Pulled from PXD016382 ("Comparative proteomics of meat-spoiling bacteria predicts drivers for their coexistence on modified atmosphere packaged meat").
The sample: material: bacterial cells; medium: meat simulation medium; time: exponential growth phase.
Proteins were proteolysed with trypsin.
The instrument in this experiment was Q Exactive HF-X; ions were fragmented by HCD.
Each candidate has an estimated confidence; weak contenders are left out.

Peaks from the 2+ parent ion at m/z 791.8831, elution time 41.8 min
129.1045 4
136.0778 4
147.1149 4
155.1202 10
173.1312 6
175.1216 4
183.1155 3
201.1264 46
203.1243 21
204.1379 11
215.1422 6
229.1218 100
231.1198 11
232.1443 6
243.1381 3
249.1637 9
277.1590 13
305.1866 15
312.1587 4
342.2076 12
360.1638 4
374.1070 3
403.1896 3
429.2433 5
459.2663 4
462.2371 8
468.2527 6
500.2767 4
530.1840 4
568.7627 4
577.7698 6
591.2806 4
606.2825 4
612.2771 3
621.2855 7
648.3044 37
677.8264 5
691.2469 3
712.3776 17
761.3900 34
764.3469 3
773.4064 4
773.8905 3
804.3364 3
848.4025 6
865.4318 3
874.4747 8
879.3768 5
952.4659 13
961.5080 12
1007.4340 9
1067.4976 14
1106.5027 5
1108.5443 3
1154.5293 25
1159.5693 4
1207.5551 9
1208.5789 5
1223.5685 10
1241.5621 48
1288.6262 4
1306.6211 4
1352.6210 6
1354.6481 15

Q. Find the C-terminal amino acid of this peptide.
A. Lysine, written K.

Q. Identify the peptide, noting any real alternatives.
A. VEISSDSH[Oxidation]PFYTGK
Certainty: 90%

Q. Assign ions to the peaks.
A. y1 at 147.1149, y2 at 204.1379, y3 at 305.1866, y4 at 468.2527, y6 at 712.3776, y7 at 865.4318, y8 at 952.4659, y9 at 1067.4976, y10 at 1154.5293, y10++ at 577.7698, y11 at 1241.5621, y11++ at 621.2855, y12 at 1354.6481, y12++ at 677.8264, b2 at 229.1218, b3 at 342.2076, b4 at 429.2433, y1-H2O at 129.1045, y7-NH3 at 848.4025, y10-H2O++ at 568.7627, y11-H2O++ at 612.2771, a2 at 201.1264, internal EI-CO at 215.1422, internal EI at 243.1381, internal ISSD at 403.1896, Y immonium at 136.0778

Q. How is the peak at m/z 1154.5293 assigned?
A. At m/z 1154.5293 the ion is y10, which denotes the last 10 residues (SDSHPFYTGK), charge 1+.

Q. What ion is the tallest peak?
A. m/z 229.1218 is due to b2, that is, the first 2 residues (VE), charge 1+.

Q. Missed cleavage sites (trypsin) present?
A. It has none.